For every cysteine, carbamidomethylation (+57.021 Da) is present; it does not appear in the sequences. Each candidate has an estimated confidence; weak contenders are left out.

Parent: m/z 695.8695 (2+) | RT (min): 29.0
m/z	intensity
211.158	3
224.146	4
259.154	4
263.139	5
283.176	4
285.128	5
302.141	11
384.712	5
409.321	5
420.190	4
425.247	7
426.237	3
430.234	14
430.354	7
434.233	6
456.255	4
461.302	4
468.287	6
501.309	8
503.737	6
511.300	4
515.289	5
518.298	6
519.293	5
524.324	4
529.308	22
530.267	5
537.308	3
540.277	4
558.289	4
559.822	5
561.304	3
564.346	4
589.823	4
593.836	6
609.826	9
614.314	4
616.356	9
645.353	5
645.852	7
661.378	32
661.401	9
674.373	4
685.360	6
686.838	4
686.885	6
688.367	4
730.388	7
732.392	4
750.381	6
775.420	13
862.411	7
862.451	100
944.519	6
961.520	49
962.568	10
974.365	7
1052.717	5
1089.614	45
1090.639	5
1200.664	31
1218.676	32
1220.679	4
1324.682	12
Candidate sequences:
* TAEKVSNPLFER 99%
Monoisotopic mass: 1389.7252 Da
Bonds covered: 7 of 11
Precursor neutral mass: 1389.724 Da
Residues whose order the peaks leave open: P8-R12
Fragment matches: y7 at 862.451 | y8 at 961.520 | y9 at 1089.614 | y5 at 661.378 | y10 at 1218.676 | y10-H2O at 1200.664 | b5 at 529.308 | b4 at 430.234 | y6 at 775.420 | b3 at 302.141 | y10^2+ at 609.826 | a5 at 501.309 | y11^2+ iso1 at 645.852 | b7 at 730.388 | y11^2+ at 645.353 | b5-H2O at 511.300

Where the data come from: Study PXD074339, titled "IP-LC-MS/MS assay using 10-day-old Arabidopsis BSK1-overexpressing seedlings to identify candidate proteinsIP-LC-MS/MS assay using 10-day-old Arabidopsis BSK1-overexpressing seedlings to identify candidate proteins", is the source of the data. The biological source of the sample is Arabidopsis thaliana. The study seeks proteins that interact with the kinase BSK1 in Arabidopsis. Sample details: material: seedlings; time: 10 days; extract: anti-GFP immunoprecipitation. Digestion enzyme: trypsin. These are CID spectra acquired on timsTOF Pro.